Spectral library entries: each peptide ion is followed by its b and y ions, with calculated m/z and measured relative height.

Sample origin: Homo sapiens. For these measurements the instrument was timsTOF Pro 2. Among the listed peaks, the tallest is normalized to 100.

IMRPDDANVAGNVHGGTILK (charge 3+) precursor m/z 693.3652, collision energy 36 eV
260.197, 24 y2
363.219, 32 y7^2+
364.673, 5 b6^2+
373.281, 35 y3
401.233, 19 b3
412.753, 30 y8^2+
457.213, 88 b8^2+
469.775, 29 y9^2+
474.329, 30 y4
498.285, 32 y10^2+
498.286, 29 b4
506.748, 38 b9^2+
531.350, 29 y5
533.804, 31 y11^2+
570.777, 28 b11^2+
583.338, 27 y12^2+
588.372, 27 y6
613.313, 23 b5
675.878, 15 y14^2+
677.333, 24 b13^2+
725.430, 100 y7
728.340, 42 b6
745.862, 33 b14^2+
774.373, 25 b15^2+
799.377, 26 b7
802.884, 28 b16^2+
824.499, 13 y8
839.431, 17 y17^2+
853.407, 27 b17^2+
909.949, 23 b18^2+
913.420, 68 b8
917.482, 7 y18^2+
938.542, 25 y9
966.491, 16 b19^2+
983.002, 29 y19^2+
995.563, 41 y10
1012.488, 44 b9
1066.600, 26 y11
1083.525, 15 b10
1140.547, 23 b11
1165.669, 11 y12
1254.590, 13 b12
1353.658, 10 b13

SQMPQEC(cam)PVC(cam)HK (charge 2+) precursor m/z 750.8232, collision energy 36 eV
284.172, 33 y2
444.202, 100 y3
640.324, 98 y5
800.354, 44 y6
929.397, 70 y7
1154.508, 16 y9
1285.549, 15 y10

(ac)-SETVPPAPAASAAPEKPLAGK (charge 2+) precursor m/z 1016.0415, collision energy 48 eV
360.140, 61 b3
459.209, 85 b4
485.308, 66 y5
556.261, 81 b5
613.403, 50 y6
653.314, 91 b6
839.499, 64 y8
910.536, 23 y9
981.573, 93 y10
1068.605, 100 y11
1139.642, 59 y12
1307.732, 56 y14
1572.874, 77 y17

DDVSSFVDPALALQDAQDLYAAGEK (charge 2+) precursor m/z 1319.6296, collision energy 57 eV
276.155, 28 y2
330.130, 24 b3
333.177, 45 y3
404.214, 16 y4
417.162, 22 b4
475.251, 45 y5
504.194, 37 b5
638.314, 32 y6
651.262, 46 b6
750.330, 100 b7
751.398, 27 y7
865.357, 60 b8
866.425, 33 y8
962.410, 18 b9
994.484, 13 y9
1033.447, 51 b10
1065.521, 23 y10
1146.531, 18 b11
1180.548, 19 y11
1217.568, 35 b12
1308.607, 15 y12
1330.652, 21 b13
1421.691, 25 y13
1458.711, 15 b14
1492.728, 11 y14
1605.812, 8 y15

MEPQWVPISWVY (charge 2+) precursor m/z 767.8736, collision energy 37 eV
261.090, 53 b2
467.229, 44 y3
672.281, 21 b5
764.398, 52 y6
771.349, 100 b6
1068.518, 20 b9
1254.598, 44 b10

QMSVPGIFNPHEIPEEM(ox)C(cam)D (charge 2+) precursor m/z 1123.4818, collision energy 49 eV
570.153, 64 y4
713.365, 35 b7
796.249, 50 y6
909.333, 100 y7
974.476, 60 b9
1272.487, 69 y10
1450.715, 57 b13

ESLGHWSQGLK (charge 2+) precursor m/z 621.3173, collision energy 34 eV
387.187, 41 b4
445.277, 46 y4
524.246, 72 b5
532.309, 100 y5
710.326, 49 b6
718.388, 28 y6
797.358, 57 b7
855.447, 44 y7
912.469, 66 y8
982.438, 66 b9
1025.553, 40 y9
1095.522, 57 b10
1112.585, 48 y10

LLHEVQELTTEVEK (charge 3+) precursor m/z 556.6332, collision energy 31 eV
247.142, 70 b4^2+
276.155, 46 y2
296.676, 100 b5^2+
364.234, 65 b3
375.224, 77 y3
410.227, 58 y7^2+
425.227, 81 b7^2+
493.277, 86 b4
504.266, 68 y4
588.311, 68 y10^2+
592.345, 92 b5
605.314, 98 y5
706.362, 94 y6
720.404, 93 b6
721.362, 70 y12^2+
777.904, 52 y13^2+
819.446, 37 y7
849.446, 32 b7
948.488, 52 y8
962.531, 34 b8
1063.578, 38 b9

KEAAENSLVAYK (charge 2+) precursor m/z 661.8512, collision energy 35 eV
310.176, 65 y2
329.182, 29 b3
381.213, 79 y3
400.219, 36 b4
480.282, 74 y4
529.262, 53 b5
593.366, 25 y5
643.305, 59 b6
680.398, 54 y6
730.337, 65 b7
794.441, 20 y7
843.421, 43 b8
923.483, 93 y8
942.489, 54 b9
994.520, 35 y9
1013.526, 58 b10
1065.557, 100 y10
1176.589, 21 b11
1194.600, 29 y11

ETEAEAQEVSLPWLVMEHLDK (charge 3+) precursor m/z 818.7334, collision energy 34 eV
512.283, 42 y4
631.257, 63 b6
783.921, 71 y13^2+
848.442, 44 y14^2+
888.358, 77 b8
912.472, 76 y15^2+
947.990, 100 y16^2+
984.518, 39 y8